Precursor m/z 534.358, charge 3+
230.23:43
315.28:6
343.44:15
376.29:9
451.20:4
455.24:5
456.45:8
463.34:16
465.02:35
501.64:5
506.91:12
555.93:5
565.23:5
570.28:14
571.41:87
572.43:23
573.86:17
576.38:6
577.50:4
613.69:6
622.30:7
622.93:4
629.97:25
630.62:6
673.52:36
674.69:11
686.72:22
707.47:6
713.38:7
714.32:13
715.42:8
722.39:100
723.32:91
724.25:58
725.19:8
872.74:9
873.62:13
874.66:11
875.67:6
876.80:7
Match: [TMT6plex]-LLDK[TMT6plex]PLSK[TMT6plex] 99%
Molecular formula: C66[13C]12H136N13[15N]3O18 | Calculated mass: 1600.0532 Da | Explained intensity: 42% | Backbone bonds with an ion: 7 of 7 | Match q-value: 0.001 | From protein: Small multi-drug export protein (PCAL00307_LOCUS2125, A0A7S4E3G6) | Position in protein: 136-143 | Protein's organism: Pelagomonas calceolata | Order not fixed by the main ion series: none
Ion assignments:
230.23:43 n/a
315.28:6 a1
343.44:15 b1
376.29:9 y1
451.20:4 n/a
455.24:5 n/a
456.45:8 b2
463.34:16 y2
465.02:35 b4^2+
501.64:5 n/a
506.91:12 y5-H2O^2+
555.93:5 n/a
565.23:5 n/a
570.28:14 b6^2+
571.41:87 b3
572.43:23 b3 13C
573.86:17 y6^2+
576.38:6 y3
577.50:4 n/a
613.69:6 b7^2+
622.30:7 n/a
622.93:4 n/a
629.97:25 y7^2+
630.62:6 n/a
673.52:36 y4
674.69:11 y4 13C
686.72:22 n/a
707.47:6 n/a
713.38:7 n/a
714.32:13 n/a
715.42:8 n/a
722.39:100 n/a
723.32:91 n/a
724.25:58 n/a
725.19:8 n/a
872.74:9 n/a
873.62:13 n/a
874.66:11 n/a
875.67:6 n/a
876.80:7 n/a

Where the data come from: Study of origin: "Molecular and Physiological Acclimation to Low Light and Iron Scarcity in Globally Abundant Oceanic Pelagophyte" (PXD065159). The origin of the sample is Pelagomonas calceolata. Cell pellets lysed, proteins reduced, alkylated, trypsin digested, C18 desalted, TMT10plex labelled with pooled reference channels, five sets fractionated by high-pH C18 and analysed on an LTQ Orbitrap Velos. Sample details: strain: CCMP1756; material: cells; medium: Aquil synthetic seawater; mixed conditions: iron replete, deplete and resupply at high and low light, day and night, plus pooled reference; fraction: 10. Protein digestion was performed with trypsin. Instrument = LTQ Orbitrap Velos; fragmentation = CID. Expect fragment mass errors of up to 0.5 m/z.